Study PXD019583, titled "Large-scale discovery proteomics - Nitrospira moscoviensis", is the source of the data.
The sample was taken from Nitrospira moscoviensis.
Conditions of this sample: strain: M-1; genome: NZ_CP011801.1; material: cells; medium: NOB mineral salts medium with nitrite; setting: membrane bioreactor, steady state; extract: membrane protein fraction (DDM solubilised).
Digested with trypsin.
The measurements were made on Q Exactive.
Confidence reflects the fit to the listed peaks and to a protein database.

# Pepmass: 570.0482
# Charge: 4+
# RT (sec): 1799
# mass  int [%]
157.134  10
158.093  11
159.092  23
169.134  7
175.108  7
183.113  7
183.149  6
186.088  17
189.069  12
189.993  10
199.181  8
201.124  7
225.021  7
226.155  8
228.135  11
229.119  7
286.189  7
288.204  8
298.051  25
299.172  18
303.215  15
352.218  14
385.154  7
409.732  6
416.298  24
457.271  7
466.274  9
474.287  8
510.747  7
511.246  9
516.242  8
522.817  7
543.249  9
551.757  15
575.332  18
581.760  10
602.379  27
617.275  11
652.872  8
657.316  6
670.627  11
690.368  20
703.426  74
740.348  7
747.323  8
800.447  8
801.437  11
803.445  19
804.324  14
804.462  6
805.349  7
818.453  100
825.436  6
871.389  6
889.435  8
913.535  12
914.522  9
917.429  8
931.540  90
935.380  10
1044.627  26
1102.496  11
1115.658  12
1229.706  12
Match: MGNTRM(+15.99)NGGINALLDTWIRK
Reliability: 0.80
Lower-ranked matches: M(+15.99)GNTRMNGGINALLDTWIRK, 0.20
Same sequence; the site is what is uncertain.
Assigned peaks, assuming the first:
ion	m/z
internal NA-CO	158.093
Imm-W	159.092
internal NA	186.088
b2	189.069
internal LD-CO	201.124
internal IN	228.135
internal LD	229.119
y2-NH3	286.189
internal INA	299.172
y2	303.215
y5 2+	352.218
y6 2+	409.732
y3	416.298
y7-H2O 2+	457.271
y7 2+	466.274
y8 2+	522.817
b11 2+	581.760
y4	602.379
b12 2+	617.275
y5	703.426
y6-H2O	800.447
y6-NH3	801.437
b7-NH3	804.324
y6	818.453
b9-CH4SO	871.389
y7-H2O	913.535
y7-NH3	914.522
y7	931.540
b9	935.380
y8	1044.627
y9	1115.658
y10	1229.706